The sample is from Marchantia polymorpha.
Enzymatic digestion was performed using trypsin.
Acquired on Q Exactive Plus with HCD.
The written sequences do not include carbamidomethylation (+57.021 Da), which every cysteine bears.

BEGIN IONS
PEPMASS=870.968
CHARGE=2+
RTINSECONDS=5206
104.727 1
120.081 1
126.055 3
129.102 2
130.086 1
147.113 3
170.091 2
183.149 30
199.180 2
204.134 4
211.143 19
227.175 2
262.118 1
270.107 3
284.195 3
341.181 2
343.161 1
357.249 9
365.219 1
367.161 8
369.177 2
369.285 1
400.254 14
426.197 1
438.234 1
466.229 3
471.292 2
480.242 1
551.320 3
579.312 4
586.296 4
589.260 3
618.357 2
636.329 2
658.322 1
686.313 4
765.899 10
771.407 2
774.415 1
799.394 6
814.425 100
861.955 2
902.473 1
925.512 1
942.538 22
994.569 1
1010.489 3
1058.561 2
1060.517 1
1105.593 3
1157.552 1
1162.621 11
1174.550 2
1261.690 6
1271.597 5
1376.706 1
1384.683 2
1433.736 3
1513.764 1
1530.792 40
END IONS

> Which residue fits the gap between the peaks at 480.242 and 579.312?
They sit 99.070 apart, and that matches valine (V) (residue mass 99.068).

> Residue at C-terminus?
Lysine (K).

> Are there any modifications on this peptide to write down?
No modifications to list.

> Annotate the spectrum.
- y_1, 147.113
- y_3, 357.249
- y_4, 471.292
- y_5, 618.357
- y_9, 942.538
- y_10, 1105.593
- y_11, 1162.621
- y_12, 1261.690
- y_13, 1376.706
- y_14, 1433.736
- y_15, 1530.792
- y_15²⁺, 765.899
- y_16²⁺, 814.425
- b_2, 211.143
- b_4, 365.219
- b_5, 480.242
- b_6, 579.312
- b_7, 636.329
- b_8, 799.394
- b_11, 1010.489
- b_14, 1384.683
- y_1-H2O, 129.102
- y_1-NH3, 130.086
- y_9-NH3, 925.512
- y_15-NH3, 1513.764
- a_2, 183.149
- a_6, 551.320
- prec-H2O²⁺, 861.955
- FN internal, 262.118
- PGD internal, 270.107
- PPGD internal, 367.161
- PGDV internal, 369.177
- PGDVG internal, 426.197
- PPGDV internal, 466.229
- PGGIFN internal, 586.296
- PGDVGY internal, 589.260
- imm(F), 120.081

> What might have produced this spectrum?
LPPGDVGYPGGIFNPLK
Confidence: confident

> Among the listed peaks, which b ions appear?
b2, b4, b5, b6, b7, b8, b11 and b14.

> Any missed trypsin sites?
Zero missed sites.